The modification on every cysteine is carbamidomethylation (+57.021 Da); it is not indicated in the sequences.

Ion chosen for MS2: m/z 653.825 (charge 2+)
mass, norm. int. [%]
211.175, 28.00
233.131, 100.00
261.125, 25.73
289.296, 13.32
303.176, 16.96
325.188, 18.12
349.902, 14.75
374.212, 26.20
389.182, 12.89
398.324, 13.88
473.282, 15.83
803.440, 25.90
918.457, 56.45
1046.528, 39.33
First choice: M[Oxidation]LQDTQTVAQR
Conf.: 99%
Theoretical neutral mass: 1305.6347 Da
Intensity explained: 83%
Bond coverage: 6 of 10
Source protein: Elongation factor 4 (lepA, B1XK44)
Residues: 29-39
Neutral mass: 1305.635 Da
Order not shown by the fragments: M1-L2, T5-T7, Q10-R11
Ions assigned: 303.176: y(2), 374.212: y(3), 473.282: y(4), 803.440: y(7), 918.457: y(8), 1046.528: y(9), 261.125: b(2), 389.182: b(3), 325.188: b(3)-CH4SO, 233.131: a(2)

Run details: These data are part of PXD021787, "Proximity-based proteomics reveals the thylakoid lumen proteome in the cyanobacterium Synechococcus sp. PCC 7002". Species in the dataset: Synechococcus sp. and Picosynechococcus sp. PCC 7002. The sample: strain: PCC 7002; material: cells; medium: A+ medium, 37 °C, continuous light; treatment: biotin-phenol 2.5 mM 30 min then H2O2 10 mM 1 min (APEX2 labelling); extract: streptavidin enrichment of biotinylated proteins, on-bead trypsin digest. The digest was prepared with trypsin. Note that the instrument was Q Exactive HF-X. The software merged each recognised isotope cluster into one peak at charge 1.